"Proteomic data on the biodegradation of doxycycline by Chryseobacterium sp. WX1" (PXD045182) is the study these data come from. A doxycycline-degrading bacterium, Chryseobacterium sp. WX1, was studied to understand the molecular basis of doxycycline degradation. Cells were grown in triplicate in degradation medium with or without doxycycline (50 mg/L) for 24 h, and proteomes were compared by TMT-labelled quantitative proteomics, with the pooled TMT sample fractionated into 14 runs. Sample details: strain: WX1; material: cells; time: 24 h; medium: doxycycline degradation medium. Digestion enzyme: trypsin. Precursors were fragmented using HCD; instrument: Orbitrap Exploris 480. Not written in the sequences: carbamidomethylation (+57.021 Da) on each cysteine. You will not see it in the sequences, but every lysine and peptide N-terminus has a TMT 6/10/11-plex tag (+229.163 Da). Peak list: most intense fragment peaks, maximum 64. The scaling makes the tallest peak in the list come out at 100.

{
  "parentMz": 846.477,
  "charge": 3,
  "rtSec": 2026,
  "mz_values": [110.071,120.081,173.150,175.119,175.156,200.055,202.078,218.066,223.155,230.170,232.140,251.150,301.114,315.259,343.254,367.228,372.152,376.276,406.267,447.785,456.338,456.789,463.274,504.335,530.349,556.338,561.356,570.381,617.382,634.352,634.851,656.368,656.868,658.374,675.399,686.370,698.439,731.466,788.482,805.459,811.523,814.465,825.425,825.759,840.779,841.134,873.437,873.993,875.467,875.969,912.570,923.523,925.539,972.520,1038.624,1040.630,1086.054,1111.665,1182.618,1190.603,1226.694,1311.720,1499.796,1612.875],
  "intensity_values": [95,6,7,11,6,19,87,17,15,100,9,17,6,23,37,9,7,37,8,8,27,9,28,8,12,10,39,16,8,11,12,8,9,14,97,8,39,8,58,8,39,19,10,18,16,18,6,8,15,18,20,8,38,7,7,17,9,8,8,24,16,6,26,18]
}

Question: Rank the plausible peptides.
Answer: IINQITQADSGEIHINGQK
Reliability: 99%

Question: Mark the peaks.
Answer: 110.071 imm. H, 223.155 int. IH-CO, 230.170 intact tag, 251.150 int. IH, 315.259 a1, 343.254 b1, 376.276 y1, 456.338 b2, 463.274 y6^2, 504.335 y2, 561.356 y3, 570.381 b3, 656.368 y10^2, 656.868 y10^2 M+1, 658.374 y4-NH3, 675.399 y4, 698.439 b4, 788.482 y5, 811.523 b5, 875.467 b14^2, 875.969 b14^2 M+1, 912.570 b6, 925.539 y6, 1038.624 y7, 1040.630 b7, 1111.665 b8, 1226.694 b9, 1311.720 y10, 1499.796 b12, 1612.875 b13

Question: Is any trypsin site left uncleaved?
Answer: Count: 0.